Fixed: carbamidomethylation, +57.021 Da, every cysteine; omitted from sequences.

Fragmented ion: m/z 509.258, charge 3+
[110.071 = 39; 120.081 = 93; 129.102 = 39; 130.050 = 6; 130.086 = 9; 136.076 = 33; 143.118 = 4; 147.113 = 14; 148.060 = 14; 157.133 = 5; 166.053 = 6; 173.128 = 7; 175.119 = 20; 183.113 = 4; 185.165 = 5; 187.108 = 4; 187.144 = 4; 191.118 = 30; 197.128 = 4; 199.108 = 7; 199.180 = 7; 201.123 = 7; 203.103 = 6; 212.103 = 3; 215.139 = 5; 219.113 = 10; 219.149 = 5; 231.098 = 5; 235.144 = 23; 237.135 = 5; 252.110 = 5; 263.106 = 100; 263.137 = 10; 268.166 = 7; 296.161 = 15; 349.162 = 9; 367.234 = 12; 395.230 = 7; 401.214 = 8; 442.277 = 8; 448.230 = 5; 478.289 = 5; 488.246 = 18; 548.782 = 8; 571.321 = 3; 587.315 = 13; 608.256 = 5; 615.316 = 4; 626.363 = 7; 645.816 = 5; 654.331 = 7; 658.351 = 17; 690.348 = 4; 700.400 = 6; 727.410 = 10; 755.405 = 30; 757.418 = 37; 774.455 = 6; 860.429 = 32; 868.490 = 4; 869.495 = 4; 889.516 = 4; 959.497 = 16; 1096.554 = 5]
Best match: FAPNHVCIVSPER
Probability correct: 0.99
Lower-ranked matches: none in contention
Monoisotopic mass: 1524.7507 Da; Intensity explained: 37%; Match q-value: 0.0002; Residues the ladder does not order: F1-A2, P3-N4, P11-E12
Interpreted peaks:
Imm-F 120.081
Imm-H 110.071
y(7) 860.429
a(2) 191.118
y(1) 175.119
y(4) 488.246
y(8) 959.497
y(5) 587.315
b(2) 219.113
int(PNH) 349.162
y(9)^2 548.782
y(3) 401.214
y(11)^2 654.331
y(6) 700.400
y(11)-NH3^2 645.816
y(9) 1096.554
int(PNHV) 448.230

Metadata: Proteins were digested with trypsin. Mass spectrometer Orbitrap Exploris 480, fragmentation HCD.